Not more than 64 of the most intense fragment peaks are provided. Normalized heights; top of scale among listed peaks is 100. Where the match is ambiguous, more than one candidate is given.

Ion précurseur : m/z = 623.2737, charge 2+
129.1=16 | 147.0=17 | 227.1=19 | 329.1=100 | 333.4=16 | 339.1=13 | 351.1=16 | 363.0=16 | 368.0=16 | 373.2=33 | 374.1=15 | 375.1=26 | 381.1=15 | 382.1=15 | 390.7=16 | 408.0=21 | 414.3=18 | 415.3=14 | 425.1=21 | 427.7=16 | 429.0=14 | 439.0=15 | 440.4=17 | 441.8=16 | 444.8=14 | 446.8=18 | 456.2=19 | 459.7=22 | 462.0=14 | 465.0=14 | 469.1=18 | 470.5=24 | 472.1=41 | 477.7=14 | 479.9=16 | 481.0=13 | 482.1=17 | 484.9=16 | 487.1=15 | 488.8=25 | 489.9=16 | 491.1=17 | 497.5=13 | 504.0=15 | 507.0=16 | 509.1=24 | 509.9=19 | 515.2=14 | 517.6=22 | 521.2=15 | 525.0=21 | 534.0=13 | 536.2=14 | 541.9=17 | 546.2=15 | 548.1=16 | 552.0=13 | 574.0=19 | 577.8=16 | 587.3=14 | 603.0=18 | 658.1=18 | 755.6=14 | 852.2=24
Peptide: no peptide assigned
Neutral mass: 1244.533 Da

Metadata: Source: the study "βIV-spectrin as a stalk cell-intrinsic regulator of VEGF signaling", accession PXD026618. The sample was sourced from Mus musculus. Sample conditions: material: endothelial cells; extract: phosphopeptide enrichment, Fe-NTA. Instrument for these spectra: Orbitrap Fusion Lumos. Low-resolution MS/MS; allow 0.5 m/z on fragment masses.